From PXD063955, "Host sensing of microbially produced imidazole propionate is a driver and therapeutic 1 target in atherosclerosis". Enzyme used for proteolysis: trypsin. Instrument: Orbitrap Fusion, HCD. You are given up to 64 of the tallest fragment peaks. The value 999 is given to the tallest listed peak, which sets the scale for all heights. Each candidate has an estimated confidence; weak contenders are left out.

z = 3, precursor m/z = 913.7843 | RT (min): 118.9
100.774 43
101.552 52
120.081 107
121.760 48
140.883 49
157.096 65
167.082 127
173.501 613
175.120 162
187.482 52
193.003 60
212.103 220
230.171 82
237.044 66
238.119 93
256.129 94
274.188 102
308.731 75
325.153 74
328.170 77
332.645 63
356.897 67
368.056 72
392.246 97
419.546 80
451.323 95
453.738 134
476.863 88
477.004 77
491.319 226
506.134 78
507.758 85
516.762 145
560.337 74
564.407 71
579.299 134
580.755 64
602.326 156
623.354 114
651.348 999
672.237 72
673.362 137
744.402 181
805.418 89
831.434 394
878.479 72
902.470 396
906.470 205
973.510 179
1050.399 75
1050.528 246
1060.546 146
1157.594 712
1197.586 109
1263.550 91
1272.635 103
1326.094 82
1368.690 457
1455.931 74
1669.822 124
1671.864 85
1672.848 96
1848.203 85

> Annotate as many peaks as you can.
b3+ 651.348, y12+ 1157.594, y14+ 1368.690, y9+ 902.470, y8+ 831.434, b8+ 1050.528, b2+ 491.319, internal PN 212.103, b6+ 906.470, y7+ 744.402, y10+ 973.510, y1+ 175.120, y5+ 602.326, y11+ 1060.546, y6+ 673.362, y12++ 579.299, a3+ 623.354, b9+ 1197.586, imm(F) 120.081, y2+ 274.188, b1+ 392.246, internal PGT 256.129, internal PGT-H2O 238.119, b5+ 805.418, a6+ 878.479

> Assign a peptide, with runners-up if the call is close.
* [+304.2071]-SVC[+57.0215]PGTSGFSSPNPSAASAAAQEVR (0.99)

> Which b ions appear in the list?
b1, b2, b3, b5, b6, b8 and b9.

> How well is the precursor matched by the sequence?
Error in ppm: +2.1 (calculated m/z 913.7824).

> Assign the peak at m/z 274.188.
Peak m/z 274.188 -> y2+: the last 2 residues (VR), charge 1+.